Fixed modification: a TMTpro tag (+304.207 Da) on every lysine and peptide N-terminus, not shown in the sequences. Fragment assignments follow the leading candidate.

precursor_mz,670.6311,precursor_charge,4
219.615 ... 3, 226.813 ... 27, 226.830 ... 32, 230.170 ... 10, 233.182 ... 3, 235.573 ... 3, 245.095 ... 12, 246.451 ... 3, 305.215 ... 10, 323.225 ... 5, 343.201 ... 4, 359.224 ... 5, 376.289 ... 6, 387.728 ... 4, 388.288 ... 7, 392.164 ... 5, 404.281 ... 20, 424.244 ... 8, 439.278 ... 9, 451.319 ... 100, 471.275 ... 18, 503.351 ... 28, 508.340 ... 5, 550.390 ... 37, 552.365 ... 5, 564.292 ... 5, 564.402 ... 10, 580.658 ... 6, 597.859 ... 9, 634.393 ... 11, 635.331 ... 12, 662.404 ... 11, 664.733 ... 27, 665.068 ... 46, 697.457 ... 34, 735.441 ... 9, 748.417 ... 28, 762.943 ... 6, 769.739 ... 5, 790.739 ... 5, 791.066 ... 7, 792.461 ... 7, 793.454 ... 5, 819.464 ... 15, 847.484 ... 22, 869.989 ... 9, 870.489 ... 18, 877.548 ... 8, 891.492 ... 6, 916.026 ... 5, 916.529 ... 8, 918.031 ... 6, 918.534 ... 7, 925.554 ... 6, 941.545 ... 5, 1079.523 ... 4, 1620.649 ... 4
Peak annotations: 451.319 = y1 +K, 550.390 = y2 +V, 697.457 = y3 +F, 941.545 = y5 +PM(+15.99), 471.275 = y5^2, 404.281 = b1 +V, 503.351 = b2 +V, 634.393 = b3 +M, 735.441 = b4 +T, 792.461 = b5 +G, 819.464 = b10^2, 869.989 = b11^2 +T, 877.548 = y5-CH4SO, 439.278 = y5-CH4SO^2, 376.289 = a1, 245.095 = PM(+15.99) internal, 392.164 = PM(+15.99)F internal, 305.215 = intact tag, 870.489 = b11^2 M+1
Interpretation: VVMTGPSKDNTPM(+15.99)FVK (prob. 0.99)
Mods: oxidation on M13
Chemical formula: C101[13C]21H202N22[15N]6O33S2
Matched intensity: 49%
Order not shown by the fragments: P6-N10, P12-M13
Probable co-eluting peptide: SGDALVVEEENLK, charge 3, m/z 671.04; its peaks: 564.292 = b3, 564.402 = y2, 635.331 = b4, 748.417 = b5, 847.484 = b6

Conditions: Digest: trypsin. Acquisition was done on Orbitrap Fusion Lumos.